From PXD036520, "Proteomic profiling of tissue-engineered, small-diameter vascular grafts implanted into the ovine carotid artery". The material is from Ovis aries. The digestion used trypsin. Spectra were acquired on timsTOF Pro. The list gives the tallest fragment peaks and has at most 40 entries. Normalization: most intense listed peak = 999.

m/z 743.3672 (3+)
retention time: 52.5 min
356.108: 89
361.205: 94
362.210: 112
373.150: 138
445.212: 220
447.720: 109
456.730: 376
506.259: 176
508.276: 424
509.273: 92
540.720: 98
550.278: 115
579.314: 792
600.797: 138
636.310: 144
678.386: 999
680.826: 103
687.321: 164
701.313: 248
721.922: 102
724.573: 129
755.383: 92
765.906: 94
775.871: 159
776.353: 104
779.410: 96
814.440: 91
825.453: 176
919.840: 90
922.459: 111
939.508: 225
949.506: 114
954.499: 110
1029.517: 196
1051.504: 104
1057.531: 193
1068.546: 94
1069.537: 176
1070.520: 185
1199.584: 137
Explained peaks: 361.21 y3 +VDK; 508.28 y4 +F; 579.31 y5 +A; 678.39 y6 +V; 825.45 y7 +F; 939.51 y8 +N; 1068.55 y9 +E; 1199.58 y10 +M; 949.51 y16^2; 1057.53 y18^2 +TD; 701.31 b6; 1029.52 b9 +KTV; 775.87 b13^2; 922.46 y8-NH3; 1051.50 y9-NH3; 755.38 y13-H2O^2; 456.73 b8-H2O^2; 506.26 b9-H2O^2; 636.31 b11-H2O^2
Putative peptide: (carb)-ATDEQLKTVMENFVAFVDK, 80%; else something else, 20%
Neutral mass: 2227.080 Da